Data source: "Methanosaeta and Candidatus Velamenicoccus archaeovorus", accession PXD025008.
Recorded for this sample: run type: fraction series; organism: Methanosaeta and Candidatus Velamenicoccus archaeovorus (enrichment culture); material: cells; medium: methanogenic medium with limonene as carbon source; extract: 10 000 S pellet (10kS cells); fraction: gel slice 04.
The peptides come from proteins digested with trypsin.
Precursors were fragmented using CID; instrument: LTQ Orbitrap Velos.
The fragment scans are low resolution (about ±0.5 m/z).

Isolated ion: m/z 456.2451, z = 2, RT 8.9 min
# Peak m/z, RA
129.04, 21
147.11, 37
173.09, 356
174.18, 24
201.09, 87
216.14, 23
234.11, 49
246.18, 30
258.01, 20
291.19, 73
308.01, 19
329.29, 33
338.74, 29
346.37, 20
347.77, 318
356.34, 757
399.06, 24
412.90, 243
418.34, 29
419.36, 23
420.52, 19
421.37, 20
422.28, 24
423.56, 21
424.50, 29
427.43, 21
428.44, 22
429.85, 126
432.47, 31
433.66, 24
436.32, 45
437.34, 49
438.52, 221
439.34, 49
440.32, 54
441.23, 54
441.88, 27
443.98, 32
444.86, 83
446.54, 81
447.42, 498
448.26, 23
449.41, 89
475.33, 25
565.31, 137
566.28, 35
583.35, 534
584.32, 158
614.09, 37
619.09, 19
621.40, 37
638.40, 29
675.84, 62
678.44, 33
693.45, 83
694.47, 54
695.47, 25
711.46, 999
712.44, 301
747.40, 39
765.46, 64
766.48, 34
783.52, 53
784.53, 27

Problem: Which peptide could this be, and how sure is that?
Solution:
1) SLKEYGSK, confident, 99%

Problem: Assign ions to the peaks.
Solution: 147.11 [y1], 173.09 [a2], 201.09 [b2], 234.11 [y2], 291.19 [y3], 329.29 [b3], 356.34 [y6++], 412.90 [y7++], 436.32 [y4-H2O], 437.34 [y4-NH3], 440.32 [b4-H2O], 441.23 [b4-NH3], 447.42 [precursor-H2O++], 565.31 [y5-H2O], 583.35 [y5], 584.32 [y5 isotope], 621.40 [b5], 678.44 [b6], 693.45 [y6-H2O], 711.46 [y6], 712.44 [y6 isotope], 747.40 [b7-H2O], 765.46 [b7], 766.48 [b7 isotope]

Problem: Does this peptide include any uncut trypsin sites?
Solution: The sequence shows 1: after K3.

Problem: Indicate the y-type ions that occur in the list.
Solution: y1, y2, y3, y5, y6 and y7.